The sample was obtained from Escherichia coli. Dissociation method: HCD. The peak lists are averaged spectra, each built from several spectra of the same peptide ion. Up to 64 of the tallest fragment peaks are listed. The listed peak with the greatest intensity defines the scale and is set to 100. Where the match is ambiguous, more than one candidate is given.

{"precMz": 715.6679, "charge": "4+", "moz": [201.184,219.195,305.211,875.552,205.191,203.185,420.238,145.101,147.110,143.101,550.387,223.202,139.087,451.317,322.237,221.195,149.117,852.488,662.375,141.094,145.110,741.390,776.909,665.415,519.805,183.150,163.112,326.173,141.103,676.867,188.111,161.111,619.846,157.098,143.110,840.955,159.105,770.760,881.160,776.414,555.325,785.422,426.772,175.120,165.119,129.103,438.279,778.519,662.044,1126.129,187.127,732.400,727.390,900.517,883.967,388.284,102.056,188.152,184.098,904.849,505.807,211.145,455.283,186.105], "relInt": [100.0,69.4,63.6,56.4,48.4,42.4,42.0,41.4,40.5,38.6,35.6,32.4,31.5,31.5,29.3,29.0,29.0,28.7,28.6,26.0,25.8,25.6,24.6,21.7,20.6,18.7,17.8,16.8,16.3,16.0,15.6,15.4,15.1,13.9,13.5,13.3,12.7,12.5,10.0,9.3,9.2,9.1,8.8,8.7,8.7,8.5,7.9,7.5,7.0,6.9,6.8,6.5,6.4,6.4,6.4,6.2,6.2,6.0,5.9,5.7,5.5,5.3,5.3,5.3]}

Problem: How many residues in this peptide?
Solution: Residues: 15.

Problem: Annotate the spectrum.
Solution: 305.211 (whole tag), 875.552 (y5), 420.238 (b1), 550.387 (y2), 451.317 (y1), 662.375 (b10+++), 741.390 (b8++), 776.909 (b9++), 665.415 (y3), 519.805 (b4++), 326.173 (internal-PID), 676.867 (b7++), 619.846 (b6++), 770.760 (b13+++), 555.325 (b5++), 426.772 (b2++), 438.279 (y5++), 102.056 (immonium E), 455.283 (b3++)

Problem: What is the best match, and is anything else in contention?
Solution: (itraq8)-DK(itraq8)GEAENEAK(itraq8)PIDVK(itraq8) [near certain]

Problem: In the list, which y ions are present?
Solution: y1, y2, y3 and y5.

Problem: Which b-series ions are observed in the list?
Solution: b1, b2, b3, b4, b5, b6, b7, b8, b9, b10 and b13.